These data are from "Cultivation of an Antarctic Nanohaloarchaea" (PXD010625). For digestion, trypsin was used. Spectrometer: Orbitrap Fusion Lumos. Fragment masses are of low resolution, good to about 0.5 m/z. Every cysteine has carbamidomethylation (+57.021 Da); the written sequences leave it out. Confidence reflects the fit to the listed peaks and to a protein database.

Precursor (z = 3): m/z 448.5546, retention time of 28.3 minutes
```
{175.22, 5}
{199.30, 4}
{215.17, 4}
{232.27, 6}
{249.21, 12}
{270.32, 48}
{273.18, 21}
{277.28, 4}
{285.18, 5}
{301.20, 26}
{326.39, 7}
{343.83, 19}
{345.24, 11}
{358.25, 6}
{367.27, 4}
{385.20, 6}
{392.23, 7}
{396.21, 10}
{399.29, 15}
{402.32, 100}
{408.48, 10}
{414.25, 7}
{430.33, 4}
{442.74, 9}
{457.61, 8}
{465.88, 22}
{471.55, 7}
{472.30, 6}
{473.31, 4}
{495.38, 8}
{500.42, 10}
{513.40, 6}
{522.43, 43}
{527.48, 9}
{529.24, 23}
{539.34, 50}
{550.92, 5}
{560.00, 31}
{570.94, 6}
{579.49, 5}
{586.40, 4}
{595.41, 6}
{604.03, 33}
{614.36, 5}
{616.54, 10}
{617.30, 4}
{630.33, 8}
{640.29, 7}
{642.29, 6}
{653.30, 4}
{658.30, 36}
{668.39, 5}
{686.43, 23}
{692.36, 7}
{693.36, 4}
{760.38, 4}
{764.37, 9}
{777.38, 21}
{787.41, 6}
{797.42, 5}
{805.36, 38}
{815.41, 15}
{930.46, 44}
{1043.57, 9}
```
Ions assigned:
m/z 175.22: y1
m/z 215.17: y2-NH3
m/z 232.27: y2
m/z 270.32: y5++
m/z 273.18: a2
m/z 301.20: b2
m/z 343.83: y6++
m/z 345.24: y3
m/z 385.20: y4-NH3
m/z 396.21: b3-H2O
m/z 399.29: y7-H2O++
m/z 402.32: y4
m/z 408.48: y7++
m/z 414.25: b3
m/z 442.74: precursor-H2O+++
m/z 465.88: y8++
m/z 500.42: b8++
m/z 522.43: y9++
m/z 529.24: b4
m/z 539.34: y5
m/z 604.03: y10++
m/z 640.29: b5-H2O
m/z 658.30: b5
m/z 686.43: y6
m/z 787.41: b6-H2O
m/z 797.42: y7-H2O
m/z 805.36: b6
m/z 815.41: y7
m/z 930.46: y8
m/z 1043.57: y9
Top hit: HYLDEFHGIGR, probability 0.99
PTMs: none | Calculated mass: 1342.6418 Da | Precursor error: +0.1 ppm | Neutral mass: 1342.642 Da